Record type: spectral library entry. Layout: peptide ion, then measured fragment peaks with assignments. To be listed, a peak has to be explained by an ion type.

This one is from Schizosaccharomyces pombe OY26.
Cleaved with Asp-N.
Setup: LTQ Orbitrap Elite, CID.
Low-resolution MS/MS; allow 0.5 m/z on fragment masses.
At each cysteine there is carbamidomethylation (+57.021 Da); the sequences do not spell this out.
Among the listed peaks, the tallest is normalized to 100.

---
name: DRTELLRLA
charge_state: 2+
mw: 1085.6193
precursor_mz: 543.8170
masses: [255.06, 359.26, 442.88, 472.31, 486.52, 502.22, 585.44, 586.45, 615.33, 616.39, 714.44, 797.46, 815.49, 816.46, 867.45, 868.60]
heights: [4, 3, 20, 7, 100, 7, 13, 4, 7, 3, 6, 3, 10, 4, 5, 3]
ion: ["b2-17", "y3", "b7^2+", "y4", "y8^2+", "b4", "y5", "y5 13C", "b5", "b5 13C", "y6", "y7-18", "y7", "y7 13C", "b7-17", "b7-17 13C"]
Chance of being right: 0.99

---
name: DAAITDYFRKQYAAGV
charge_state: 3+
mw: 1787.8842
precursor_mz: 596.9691
masses: [187.06, 258.00, 371.13, 601.79, 659.43, 709.98, 766.52, 802.02, 807.99, 836.47]
heights: [4, 8, 4, 2, 10, 100, 60, 62, 5, 3]
ion: ["b2", "b3", "b4", "y10^2+", "y11^2+", "y12^2+", "y13^2+", "y14^2+", "b14^2+", "b15^2+"]
Chance of being right: 0.99

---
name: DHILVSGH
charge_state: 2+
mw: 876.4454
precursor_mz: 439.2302
masses: [155.97, 213.01, 225.18, 235.02, 253.09, 300.27, 366.20, 367.18, 381.98, 399.21, 461.35, 479.30, 512.33, 513.37, 578.35, 625.40, 626.37, 704.37]
heights: [19, 11, 8, 24, 100, 30, 65, 17, 37, 38, 11, 20, 100, 39, 12, 68, 20, 8]
ion: ["y1", "y2", "a2", "b2-18", "b2", "y3", "b3", "b3 13C", "y7^2+", "y4", "b4-18", "b4", "y5", "y5 13C", "b5", "y6", "y6 13C", "b7-18"]
Chance of being right: 0.99